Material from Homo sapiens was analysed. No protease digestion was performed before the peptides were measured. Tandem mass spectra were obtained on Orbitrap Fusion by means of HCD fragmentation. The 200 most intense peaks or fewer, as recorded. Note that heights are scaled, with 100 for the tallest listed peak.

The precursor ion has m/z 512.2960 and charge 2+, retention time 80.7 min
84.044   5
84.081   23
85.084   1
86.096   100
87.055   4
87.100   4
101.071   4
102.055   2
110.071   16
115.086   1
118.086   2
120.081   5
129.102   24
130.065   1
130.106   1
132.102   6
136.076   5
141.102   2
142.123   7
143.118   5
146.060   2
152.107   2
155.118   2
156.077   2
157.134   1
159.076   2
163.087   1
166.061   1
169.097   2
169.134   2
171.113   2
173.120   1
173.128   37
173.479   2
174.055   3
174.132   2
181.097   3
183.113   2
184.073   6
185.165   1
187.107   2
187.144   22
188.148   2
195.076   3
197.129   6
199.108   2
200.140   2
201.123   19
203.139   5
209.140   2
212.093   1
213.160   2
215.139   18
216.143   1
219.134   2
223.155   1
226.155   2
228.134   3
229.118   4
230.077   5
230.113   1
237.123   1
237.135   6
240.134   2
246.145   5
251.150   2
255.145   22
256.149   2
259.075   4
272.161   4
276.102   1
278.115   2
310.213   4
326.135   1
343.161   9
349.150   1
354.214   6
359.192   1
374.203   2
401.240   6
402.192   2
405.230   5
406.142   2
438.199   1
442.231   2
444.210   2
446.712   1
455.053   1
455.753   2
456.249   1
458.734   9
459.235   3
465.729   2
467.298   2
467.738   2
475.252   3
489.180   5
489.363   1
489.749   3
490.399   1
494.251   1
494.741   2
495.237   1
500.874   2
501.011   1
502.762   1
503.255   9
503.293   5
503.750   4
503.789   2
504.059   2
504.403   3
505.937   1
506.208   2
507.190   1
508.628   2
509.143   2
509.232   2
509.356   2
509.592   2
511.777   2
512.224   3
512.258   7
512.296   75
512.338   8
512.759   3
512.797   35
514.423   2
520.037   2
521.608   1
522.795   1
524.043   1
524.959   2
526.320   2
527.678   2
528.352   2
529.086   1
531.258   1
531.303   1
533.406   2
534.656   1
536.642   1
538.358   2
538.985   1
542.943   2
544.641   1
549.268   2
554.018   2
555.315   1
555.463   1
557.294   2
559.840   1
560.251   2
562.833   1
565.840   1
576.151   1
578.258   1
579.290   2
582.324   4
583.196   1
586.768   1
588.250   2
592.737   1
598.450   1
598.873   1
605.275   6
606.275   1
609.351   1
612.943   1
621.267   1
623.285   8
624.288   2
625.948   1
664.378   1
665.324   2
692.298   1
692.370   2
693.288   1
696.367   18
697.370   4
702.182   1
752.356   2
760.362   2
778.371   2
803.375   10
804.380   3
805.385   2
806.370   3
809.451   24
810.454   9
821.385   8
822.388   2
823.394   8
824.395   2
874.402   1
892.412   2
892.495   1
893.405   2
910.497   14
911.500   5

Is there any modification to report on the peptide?
No, none to report.

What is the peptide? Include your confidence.
  ITINDIVHV: 99%

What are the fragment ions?
y1 = 118.086 | y2 = 255.145 | y3 = 354.214 | y4 = 467.298 | y5 = 582.324 | y6 = 696.367 | y7 = 809.451 | y7^2+ = 405.230 | y8 = 910.497 | y8^2+ = 455.753 | b2 = 215.139 | b5 = 557.294 | y2-18 = 237.135 | y8-18 = 892.495 | b2-18 = 197.129 | b3-18 = 310.213 | a2 = 187.144 | precursor-18^2+ = 503.293 | precursor^2+ = 512.296 | int. IV-28 = 185.165 | int. IN-28 = 200.140 | int. DI-28 = 201.123 | int. IV = 213.160 | int. IN = 228.134 | int. DI = 229.118 | int. ND = 230.077 | int. IND = 343.161 | int. NDIV = 442.231 | int. TIND = 444.210 | Imm-L/I = 86.096 | Imm-N = 87.055 | Imm-H = 110.071 | Imm-L/I M+1 = 87.100 | a2 M+1 = 188.148 | b2 M+1 = 216.143 | y2 M+1 = 256.149 | precursor^2+ M+1 = 512.797 | y6 M+1 = 697.370 | y7 M+1 = 810.454 | y8 M+1 = 911.500